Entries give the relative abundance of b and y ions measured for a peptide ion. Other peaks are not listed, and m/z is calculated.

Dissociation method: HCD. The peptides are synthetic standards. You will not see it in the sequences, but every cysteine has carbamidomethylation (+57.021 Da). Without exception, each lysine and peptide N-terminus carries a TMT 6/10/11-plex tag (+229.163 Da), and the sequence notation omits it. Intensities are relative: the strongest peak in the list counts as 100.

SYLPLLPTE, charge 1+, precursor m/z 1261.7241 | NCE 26
317.202,"1" b1
346.161,"6" y3
459.245,"1" y4
480.266,"6" b2
593.350,"37" b3
669.382,"8" y6
690.402,"2" b4
782.466,"1" y7
803.486,"32" b5
916.570,"100" b6
1013.623,"1" b7
1114.671,"3" b8

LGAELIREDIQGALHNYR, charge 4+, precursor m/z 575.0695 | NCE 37
175.119,"9" y1
295.146,"43" y4^2
338.182,"7" y2
343.254,"4" b1
351.688,"10" y5^2
387.206,"3" y6^2
400.276,"3" b2
415.717,"5" y7^2
452.225,"35" y3
471.313,"7" b3
491.816,"3" b7^2
536.288,"2" y9^2
556.337,"3" b8^2
566.641,"2" y14^3
589.284,"58" y4
600.355,"17" b4
613.851,"100" b9^2
654.032,"2" b16^3
658.323,"1" y11^2
670.393,"44" b10^2
702.368,"23" y5
713.440,"8" b5
734.422,"16" b11^2
762.933,"60" b12^2
773.405,"6" y6
792.916,"2" y13^2
798.451,"49" b13^2
826.524,"3" b6
830.427,"24" y7
849.458,"3" y14^2
854.993,"14" b14^2
949.498,"1" y16^2
958.485,"3" y8
978.008,"5" y17^2
1071.569,"1" y9

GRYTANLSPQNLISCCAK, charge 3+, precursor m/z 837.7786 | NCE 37
376.276,"37" y1
384.191,"5" y4^2
446.746,"14" b6^2
447.313,"25" y2
503.288,"8" b7^2
546.804,"28" b8^2
595.330,"5" b9^2
607.344,"27" y3
659.359,"33" b10^2
716.381,"100" b11^2
767.374,"23" y4
772.923,"32" b12^2
829.465,"10" b13^2
854.406,"92" y5
892.484,"9" b6
967.490,"31" y6
1005.568,"5" b7
1080.574,"8" y7
1092.600,"22" b8
1194.617,"4" y8

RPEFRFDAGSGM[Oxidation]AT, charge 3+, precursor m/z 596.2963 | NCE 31
120.066,"90" y1
191.103,"59" y2
193.639,"2" b1^2
306.687,"10" b3^2
338.138,"4" y3
386.271,"14" b1
458.272,"6" b5^2
531.806,"2" b6^2
589.319,"100" b7^2
610.250,"8" y7
612.367,"10" b3
624.838,"4" b8^2
653.349,"6" b9^2
696.865,"10" b10^2
725.375,"92" b11^2
798.893,"88" b12^2
834.412,"22" b13^2

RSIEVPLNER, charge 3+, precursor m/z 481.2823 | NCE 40
175.119,"81" y1
193.639,"15" b1^2
237.155,"19" b2^2
293.697,"9" b3^2
304.162,"8" y2
314.674,"14" y5^2
358.219,"100" b4^2
386.271,"4" b1
407.753,"36" b5^2
418.204,"20" y3
456.279,"44" b6^2
512.821,"11" b7^2
531.289,"34" y4
569.843,"7" b8^2
628.341,"86" y5
634.364,"5" b9^2
715.430,"31" b4
727.410,"12" y6
814.498,"7" b5
856.452,"3" y7